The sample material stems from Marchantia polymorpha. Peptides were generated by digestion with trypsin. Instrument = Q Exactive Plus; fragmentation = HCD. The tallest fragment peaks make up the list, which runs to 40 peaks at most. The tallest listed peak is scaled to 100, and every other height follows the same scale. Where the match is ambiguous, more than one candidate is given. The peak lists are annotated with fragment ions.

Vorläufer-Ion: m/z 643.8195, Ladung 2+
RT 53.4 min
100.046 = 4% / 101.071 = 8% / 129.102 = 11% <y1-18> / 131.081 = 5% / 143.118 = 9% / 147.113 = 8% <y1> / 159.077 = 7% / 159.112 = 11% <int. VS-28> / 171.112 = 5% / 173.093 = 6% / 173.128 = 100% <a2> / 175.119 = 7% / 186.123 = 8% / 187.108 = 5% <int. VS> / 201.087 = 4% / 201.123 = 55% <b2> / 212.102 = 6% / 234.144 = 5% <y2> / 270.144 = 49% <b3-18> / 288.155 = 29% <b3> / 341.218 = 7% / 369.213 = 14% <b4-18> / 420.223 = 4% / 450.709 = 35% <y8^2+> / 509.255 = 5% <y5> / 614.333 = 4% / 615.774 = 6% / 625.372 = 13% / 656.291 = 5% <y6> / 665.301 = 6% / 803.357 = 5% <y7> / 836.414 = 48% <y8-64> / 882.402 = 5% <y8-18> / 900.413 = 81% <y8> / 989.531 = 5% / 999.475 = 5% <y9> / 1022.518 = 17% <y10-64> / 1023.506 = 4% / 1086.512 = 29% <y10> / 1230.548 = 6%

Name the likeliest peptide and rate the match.
TVSVPFM[Oxidation]TSSSK (prob. 99%)